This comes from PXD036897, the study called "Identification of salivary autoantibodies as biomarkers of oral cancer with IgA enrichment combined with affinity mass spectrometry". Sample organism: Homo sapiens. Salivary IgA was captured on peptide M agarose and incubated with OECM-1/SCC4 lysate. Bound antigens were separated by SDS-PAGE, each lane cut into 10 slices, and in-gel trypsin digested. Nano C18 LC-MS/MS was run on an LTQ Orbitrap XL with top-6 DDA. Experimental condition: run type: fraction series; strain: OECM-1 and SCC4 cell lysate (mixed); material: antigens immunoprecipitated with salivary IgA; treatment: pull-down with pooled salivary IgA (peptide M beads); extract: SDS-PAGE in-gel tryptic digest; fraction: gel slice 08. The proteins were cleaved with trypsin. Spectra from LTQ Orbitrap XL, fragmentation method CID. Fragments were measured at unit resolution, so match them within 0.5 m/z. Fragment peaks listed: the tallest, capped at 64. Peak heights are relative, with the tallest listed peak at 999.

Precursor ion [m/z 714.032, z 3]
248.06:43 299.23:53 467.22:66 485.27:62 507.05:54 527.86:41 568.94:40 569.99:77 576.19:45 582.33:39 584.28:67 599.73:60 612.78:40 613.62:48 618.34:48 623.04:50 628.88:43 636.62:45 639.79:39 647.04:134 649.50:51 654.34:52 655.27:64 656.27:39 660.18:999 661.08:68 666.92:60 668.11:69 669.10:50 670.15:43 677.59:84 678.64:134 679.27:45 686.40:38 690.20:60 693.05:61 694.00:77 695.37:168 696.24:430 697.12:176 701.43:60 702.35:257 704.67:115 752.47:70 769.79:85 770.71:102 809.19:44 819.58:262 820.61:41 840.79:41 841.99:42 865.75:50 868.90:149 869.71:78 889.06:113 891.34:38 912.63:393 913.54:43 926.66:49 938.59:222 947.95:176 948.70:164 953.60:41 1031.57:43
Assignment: SGTASVVC(pam)LLNNFYPREAK
Assignment confidence: 30%
Labelled peaks: y9 2+ (569.99), y5-H2O (582.33), b7-H2O (584.28), y17-H2O 3+ (660.18), y12 2+ (769.79), b14 2+ (770.71), y13 2+ or b15 2+ (819.58), y14 2+ (868.90), y15 2+ (912.63), y16 2+ (947.95)